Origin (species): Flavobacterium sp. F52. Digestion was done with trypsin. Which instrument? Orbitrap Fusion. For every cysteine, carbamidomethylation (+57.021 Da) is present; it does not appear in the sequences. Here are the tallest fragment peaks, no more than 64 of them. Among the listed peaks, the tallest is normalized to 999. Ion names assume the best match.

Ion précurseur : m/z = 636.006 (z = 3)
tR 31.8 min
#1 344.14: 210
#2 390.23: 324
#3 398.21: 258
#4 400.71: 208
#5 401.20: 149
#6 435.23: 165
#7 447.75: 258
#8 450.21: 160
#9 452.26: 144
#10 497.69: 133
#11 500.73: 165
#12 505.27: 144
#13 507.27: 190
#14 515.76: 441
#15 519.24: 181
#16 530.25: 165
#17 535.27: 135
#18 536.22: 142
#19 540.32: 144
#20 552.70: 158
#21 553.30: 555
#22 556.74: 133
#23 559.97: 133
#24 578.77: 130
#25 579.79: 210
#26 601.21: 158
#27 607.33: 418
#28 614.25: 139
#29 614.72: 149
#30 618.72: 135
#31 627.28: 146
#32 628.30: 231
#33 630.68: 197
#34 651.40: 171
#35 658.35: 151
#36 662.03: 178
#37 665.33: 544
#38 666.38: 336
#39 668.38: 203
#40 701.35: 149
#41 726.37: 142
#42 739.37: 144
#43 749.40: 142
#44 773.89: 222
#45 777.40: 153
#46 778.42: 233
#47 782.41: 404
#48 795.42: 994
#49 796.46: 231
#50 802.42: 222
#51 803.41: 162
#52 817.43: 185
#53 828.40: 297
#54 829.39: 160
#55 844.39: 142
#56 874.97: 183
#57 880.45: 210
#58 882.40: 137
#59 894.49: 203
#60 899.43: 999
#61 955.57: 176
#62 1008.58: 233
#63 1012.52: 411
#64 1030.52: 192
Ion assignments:
y3	390.23
y4	553.30
y5	666.38
y6	795.42
y6 2+	398.21
y7	894.49
y7 2+	447.75
y13 2+	782.41
b7	665.33
b8	828.40
b9	899.43
b9 2+	450.21
b10	1012.52
b16 2+	880.45
y6-H2O	777.40
y13-NH3 2+	773.89
b9-NH3	882.40
Peptide: SAAIHNAYALVEIYKDK - 99%
Intensity explained: 43%; Backbone bonds with an ion: 10 of 16; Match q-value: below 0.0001; Stretches of unproven order: S1-I4, H5-A7, K15-D16